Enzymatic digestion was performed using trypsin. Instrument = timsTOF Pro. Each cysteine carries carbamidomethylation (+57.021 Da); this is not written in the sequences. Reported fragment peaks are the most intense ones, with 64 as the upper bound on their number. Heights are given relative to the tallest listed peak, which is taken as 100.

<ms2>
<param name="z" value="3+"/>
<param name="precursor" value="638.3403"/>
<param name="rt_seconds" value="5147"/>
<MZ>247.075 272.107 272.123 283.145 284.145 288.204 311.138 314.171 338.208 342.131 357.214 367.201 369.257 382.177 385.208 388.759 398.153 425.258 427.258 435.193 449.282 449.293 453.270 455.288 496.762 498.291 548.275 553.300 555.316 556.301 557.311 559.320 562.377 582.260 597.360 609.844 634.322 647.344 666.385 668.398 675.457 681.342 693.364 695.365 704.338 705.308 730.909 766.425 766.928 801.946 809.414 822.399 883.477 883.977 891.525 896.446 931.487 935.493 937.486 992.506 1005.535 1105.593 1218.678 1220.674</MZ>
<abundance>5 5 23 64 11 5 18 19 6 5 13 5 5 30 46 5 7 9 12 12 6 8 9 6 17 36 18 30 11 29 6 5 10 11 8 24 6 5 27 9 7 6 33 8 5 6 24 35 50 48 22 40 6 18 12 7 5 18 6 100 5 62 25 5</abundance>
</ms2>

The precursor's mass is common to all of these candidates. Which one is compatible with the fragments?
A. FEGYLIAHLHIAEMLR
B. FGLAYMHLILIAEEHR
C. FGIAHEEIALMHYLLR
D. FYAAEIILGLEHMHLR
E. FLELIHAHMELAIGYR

Pick D, FYAAEIILGLEHMHLR. Per candidate, the matched b and y ions number 2 for A, 1 for B, 2 for C, 21 for D and 1 for E.

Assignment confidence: 0.99
Peak identities: 272.123 = int. AAE, 283.145 = a2, 288.204 = y2, 311.138 = b2, 314.171 = int. AEI, 382.177 = b3, 385.208 = int. AAEI, 398.153 = int. EHM, 425.258 = y3, 427.258 = int. AEII, 496.762 = y8^2+, 553.300 = y9^2+, 556.301 = y4, 582.260 = b5, 609.844 = y10^2+, 666.385 = y11^2+, 693.364 = y5, 730.909 = y12^2+, 766.425 = y13^2+, 766.928 = y13^2+ isotope, 801.946 = y14^2+, 822.399 = y6, 883.477 = y15^2+, 935.493 = y7, 992.506 = y8, 1105.593 = y9, 1218.678 = y10, 1220.674 = b11